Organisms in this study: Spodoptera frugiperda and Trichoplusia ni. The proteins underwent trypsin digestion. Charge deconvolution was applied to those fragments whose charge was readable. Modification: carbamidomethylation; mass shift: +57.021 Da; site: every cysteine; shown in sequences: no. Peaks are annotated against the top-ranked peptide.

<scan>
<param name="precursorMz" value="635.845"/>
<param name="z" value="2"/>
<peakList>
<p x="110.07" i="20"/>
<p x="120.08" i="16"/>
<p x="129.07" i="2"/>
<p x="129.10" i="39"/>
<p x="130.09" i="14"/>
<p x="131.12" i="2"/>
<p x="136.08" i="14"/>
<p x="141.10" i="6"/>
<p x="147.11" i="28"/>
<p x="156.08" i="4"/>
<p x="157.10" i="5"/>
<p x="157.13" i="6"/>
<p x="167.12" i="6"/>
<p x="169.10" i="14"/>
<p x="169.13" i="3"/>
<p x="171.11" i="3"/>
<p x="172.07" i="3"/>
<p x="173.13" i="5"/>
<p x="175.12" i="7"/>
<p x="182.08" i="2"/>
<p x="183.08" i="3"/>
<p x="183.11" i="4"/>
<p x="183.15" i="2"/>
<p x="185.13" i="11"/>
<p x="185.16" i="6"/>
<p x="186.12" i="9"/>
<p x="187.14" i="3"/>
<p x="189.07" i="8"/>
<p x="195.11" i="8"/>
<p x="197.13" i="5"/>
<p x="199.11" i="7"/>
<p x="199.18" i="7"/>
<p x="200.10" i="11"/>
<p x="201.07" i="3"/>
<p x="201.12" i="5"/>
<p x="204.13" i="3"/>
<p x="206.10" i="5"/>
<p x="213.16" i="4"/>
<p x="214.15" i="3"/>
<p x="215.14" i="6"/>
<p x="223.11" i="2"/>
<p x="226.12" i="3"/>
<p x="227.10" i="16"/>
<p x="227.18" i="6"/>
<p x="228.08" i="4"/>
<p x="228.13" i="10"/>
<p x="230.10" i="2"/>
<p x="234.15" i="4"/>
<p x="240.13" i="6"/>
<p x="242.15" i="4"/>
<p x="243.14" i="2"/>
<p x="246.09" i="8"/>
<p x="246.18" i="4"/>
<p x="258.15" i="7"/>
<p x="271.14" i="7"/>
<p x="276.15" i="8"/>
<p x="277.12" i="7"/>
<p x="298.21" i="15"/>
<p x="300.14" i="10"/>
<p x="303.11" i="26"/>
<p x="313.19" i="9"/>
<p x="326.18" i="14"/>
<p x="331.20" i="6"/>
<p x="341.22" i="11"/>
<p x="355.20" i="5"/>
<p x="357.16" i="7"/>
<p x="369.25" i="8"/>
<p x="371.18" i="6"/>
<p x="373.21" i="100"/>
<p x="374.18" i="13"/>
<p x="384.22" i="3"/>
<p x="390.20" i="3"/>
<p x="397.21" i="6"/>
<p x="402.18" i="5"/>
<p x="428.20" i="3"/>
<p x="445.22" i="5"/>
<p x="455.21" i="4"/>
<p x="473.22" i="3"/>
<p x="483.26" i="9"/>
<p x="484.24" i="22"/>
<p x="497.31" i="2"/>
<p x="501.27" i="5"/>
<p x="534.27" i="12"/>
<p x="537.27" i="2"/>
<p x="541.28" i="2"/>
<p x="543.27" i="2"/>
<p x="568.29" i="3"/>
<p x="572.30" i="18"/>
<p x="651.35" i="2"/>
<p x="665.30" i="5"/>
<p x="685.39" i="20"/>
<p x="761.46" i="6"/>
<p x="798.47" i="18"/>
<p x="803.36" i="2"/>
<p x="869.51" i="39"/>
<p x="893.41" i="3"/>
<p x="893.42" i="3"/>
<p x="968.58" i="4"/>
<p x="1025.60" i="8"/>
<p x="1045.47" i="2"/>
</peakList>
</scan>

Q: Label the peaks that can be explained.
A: 147.11 [y1], 276.15 [y2], 373.21 [y3], 501.27 [y4], 572.30 [y5], 685.39 [y6], 798.47 [y7], 869.51 [y8], 968.58 [y9], 1025.60 [y10], 246.09 [b3], 303.11 [b4], 402.18 [b5], 473.22 [b6], 129.10 [y1-H2O], 130.09 [y1-NH3], 258.15 [y2-H2O], 355.20 [y3-H2O], 483.26 [y4-H2O], 484.24 [y4-NH3], 228.08 [b3-H2O], 455.21 [b6-H2O], 568.29 [b7-H2O], 374.18 [a5], 445.22 [a6], 157.10 [GV internal], 157.13 [AL-CO internal], 171.11 [VA internal], 185.13 [AL internal], 189.07 [GM internal], 199.11 [PE-CO internal], 199.18 [LL-CO internal], 200.10 [AQ internal], 226.12 [QP internal], 227.10 [PE internal], 227.18 [LL internal], 228.13 [GVA internal], 298.21 [ALL internal], 313.19 [LAQ internal], 341.22 [GVAL internal], 369.25 [ALLA internal]

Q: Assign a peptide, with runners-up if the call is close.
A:
1. GGMGVALLAQPEK: 99%

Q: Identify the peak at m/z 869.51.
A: The peak at m/z 869.51 is assigned to y8, which represents the last 8 residues (ALLAQPEK), charge 1+.

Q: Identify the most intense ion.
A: m/z: 373.21 | Ion: y3 | Description: the last 3 residues (PEK), charge 1+

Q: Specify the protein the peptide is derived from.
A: SFRICE_010184 (LOC118273565, A0A2H1WKN8, Spodoptera frugiperda), residues 119 to 131.

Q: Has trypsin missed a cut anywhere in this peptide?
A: None were missed.